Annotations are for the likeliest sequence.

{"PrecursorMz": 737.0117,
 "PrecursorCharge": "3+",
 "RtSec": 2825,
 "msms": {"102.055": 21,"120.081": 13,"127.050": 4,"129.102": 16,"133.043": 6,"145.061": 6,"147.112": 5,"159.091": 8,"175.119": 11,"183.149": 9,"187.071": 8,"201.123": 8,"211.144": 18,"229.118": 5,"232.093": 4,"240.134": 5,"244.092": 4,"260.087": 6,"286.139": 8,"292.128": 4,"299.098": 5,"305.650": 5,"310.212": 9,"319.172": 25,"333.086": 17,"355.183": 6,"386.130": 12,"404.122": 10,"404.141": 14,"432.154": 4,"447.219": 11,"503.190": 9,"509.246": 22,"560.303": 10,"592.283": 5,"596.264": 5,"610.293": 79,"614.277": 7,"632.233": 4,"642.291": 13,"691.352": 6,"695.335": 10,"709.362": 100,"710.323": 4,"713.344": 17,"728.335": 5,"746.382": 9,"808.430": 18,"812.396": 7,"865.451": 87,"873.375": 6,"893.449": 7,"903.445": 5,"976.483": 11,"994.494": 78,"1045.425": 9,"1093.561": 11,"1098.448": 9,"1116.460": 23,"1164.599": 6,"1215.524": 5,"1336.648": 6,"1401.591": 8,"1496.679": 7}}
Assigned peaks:
immonium E	102.055
immonium C(cam)	133.043
a2	145.061
immonium W	159.091
y1	175.119
PL-28 internal	183.149
DA internal	187.071
VT internal	201.123
PL internal	211.144
VE internal	229.118
a3	232.093
GDA internal	244.092
b3	260.087
DAV internal	286.139
TW(+3.99) internal	292.128
b4-18	299.098
y5^2	305.650
PLV internal	310.212
y3	319.172
C(+57.02)GD internal	333.086
y6^2	355.183
b5-18	386.130
C(+57.02)GDA internal	404.122
b5	404.141
VC(+57.02)GD internal	432.154
y4	509.246
y5-18	592.283
b7-18	596.264
y5	610.293
b7	614.277
PLVC(+57.02)GD internal	642.291
y6-18	691.352
b8-18	695.335
y6	709.362
b8	713.344
y7	808.430
y8	865.451
b9	873.375
y17^2	903.445
y9-18	976.483
y9	994.494
b11	1045.425
y10	1093.561
b12-18	1098.448
b12	1116.460
y11	1164.599
b13	1215.524
y13	1336.648
b15	1401.591
y14	1496.679
Proposed peptides:
#1 GDSGSPLVC(+57.02)GDAVEGVVTW(+3.99)GSR - 0.90
PTMs: carbamidomethylation on C9 and oxidation to kynurenine on W19
Backbone bonds with an ion: 15 of 21
From protein: Complement factor D (Cfd, P03953)
Residues: 207-228
Observed mass: 2208.013 Da
Residues the ladder does not order: G1-S3, G4-S5, P6-L7, G10-D11, G20-S21

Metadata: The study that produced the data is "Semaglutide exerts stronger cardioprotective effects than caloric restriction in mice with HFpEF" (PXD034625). organism=Mus musculus. Experimental condition: material: blood plasma. Peptides were generated by digestion with trypsin. Fragmentation by HCD.